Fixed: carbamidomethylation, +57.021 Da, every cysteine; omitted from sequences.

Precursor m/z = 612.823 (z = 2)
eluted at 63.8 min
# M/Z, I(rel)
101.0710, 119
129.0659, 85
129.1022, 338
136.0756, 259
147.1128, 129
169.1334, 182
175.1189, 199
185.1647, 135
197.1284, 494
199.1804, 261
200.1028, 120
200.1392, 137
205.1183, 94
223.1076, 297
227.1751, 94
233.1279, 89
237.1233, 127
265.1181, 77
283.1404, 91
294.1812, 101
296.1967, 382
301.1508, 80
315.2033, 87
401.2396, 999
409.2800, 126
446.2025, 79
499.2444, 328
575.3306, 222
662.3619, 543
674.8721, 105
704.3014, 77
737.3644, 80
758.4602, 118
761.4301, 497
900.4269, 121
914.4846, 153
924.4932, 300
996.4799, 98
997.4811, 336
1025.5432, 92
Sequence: AGATYVSPFVGR
Conf.: 99%
PTMs: none | Bonds covered: 7 of 11 | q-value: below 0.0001
Peak identities: a2 (101.0710); b2 (129.0659); imm. Y (136.0756); y1 (175.1189); b3 (200.1028); b4-H2O (283.1404); b4 (301.1508); b5-H2O (446.2025); y5 (575.3306); y6 (662.3619); y7 (761.4301); y8 (924.4932); y9 (1025.5432)

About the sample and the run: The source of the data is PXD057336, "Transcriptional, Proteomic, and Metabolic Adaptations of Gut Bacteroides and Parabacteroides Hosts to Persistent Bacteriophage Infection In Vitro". Proteins were proteolysed with trypsin. Instrument = Orbitrap Exploris 480; fragmentation = HCD.